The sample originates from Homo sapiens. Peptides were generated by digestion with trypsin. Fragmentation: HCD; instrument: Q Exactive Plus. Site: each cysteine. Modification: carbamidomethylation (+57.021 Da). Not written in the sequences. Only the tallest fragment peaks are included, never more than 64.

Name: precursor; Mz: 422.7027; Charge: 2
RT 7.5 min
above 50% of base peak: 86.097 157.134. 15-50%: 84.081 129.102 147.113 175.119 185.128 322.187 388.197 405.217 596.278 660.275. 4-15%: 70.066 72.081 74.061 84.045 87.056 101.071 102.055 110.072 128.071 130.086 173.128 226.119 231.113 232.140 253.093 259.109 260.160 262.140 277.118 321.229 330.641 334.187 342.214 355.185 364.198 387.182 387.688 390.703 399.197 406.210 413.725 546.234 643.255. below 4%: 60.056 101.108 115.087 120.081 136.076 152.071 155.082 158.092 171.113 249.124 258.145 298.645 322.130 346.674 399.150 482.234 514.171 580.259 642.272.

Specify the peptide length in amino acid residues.
The peptide is 7 residues long.

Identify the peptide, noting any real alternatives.
1) ALNM[+15.9949]HDK [99%]

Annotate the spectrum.
| m/z | ion |
|---|---|
| 84.081 | immonium K-NH3 |
| 86.097 | immonium L/I |
| 87.056 | immonium N |
| 101.108 | immonium K |
| 110.072 | immonium H |
| 129.102 | y1-H2O |
| 130.086 | y1-NH3 |
| 147.113 | y1 |
| 157.134 | a2 |
| 185.128 | b2 |
| 253.093 | internal-HD |
| 262.140 | y2 |
| 298.645 | y5-CH4SO²⁺ |
| 322.130 | y5-NH3²⁺ |
| 330.641 | y5²⁺ |
| 355.185 | y6-CH4SO²⁺ |
| 387.182 | y6²⁺ |
| 390.703 | p-CH4SO²⁺ |
| 399.197 | y3 |
| 482.234 | y4-CH4SO |
| 514.171 | internal-NM[+15.9949]HD |
| 546.234 | y4 |
| 596.278 | y5-CH4SO |
| 642.272 | y5-H2O |
| 643.255 | y5-NH3 |
| 660.275 | y5 |